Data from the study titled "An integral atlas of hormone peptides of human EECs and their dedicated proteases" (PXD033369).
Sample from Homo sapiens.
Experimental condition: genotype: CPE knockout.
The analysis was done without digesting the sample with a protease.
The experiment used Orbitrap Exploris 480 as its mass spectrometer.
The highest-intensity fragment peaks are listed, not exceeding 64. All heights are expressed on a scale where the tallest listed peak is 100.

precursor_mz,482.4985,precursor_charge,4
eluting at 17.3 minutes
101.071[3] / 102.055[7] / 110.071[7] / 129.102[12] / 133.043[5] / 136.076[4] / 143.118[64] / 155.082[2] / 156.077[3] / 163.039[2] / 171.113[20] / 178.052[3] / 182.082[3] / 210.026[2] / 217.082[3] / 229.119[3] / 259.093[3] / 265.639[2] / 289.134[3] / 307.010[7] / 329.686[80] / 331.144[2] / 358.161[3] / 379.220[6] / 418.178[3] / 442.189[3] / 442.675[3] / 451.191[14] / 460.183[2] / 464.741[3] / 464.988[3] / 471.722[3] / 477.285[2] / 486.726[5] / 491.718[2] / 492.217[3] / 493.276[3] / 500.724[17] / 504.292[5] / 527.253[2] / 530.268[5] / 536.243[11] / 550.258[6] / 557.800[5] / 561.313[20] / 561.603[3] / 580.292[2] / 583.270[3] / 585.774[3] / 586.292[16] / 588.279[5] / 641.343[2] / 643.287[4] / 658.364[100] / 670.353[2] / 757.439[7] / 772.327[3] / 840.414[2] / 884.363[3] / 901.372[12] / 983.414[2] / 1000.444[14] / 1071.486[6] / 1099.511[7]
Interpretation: AVC[Carbamidomethyl]KEPQEEVVPGGGRSK - 0.99
PTMs: carbamidomethylation on C3 | Calculated monoisotopic mass: 1925.9629 Da | Precursor mass error: +1.0 ppm | Cleavages seen: 11 of 17
Explained peaks: y5+ = 504.292, y6+ = 561.313, y7+ = 658.364, y7++ = 329.686, y8+ = 757.439, y8++ = 379.220, y10++ = 493.276, y11++ = 557.800, y13++ = 670.353, y16+++ = 586.292, y17++++ = 464.741, b2+ = 171.113, b3+ = 331.144, b5+ = 588.279, b8++ = 471.722, b9+ = 1071.486, b9++ = 536.243, b10++ = 585.774, y1-H2O+ = 129.102, y7-NH3+ = 641.343, a2+ = 143.118, int. PG = 155.082, int. EV = 229.119, int. EE = 259.093, int. C[Carbamidomethyl]K = 289.134, int. EEV = 358.161, int. C[Carbamidomethyl]KE = 418.178, int. PQEEV = 583.270, Q immonium = 101.071, E immonium = 102.055, C(cam) immonium = 133.043, y17++++ iso1 = 464.988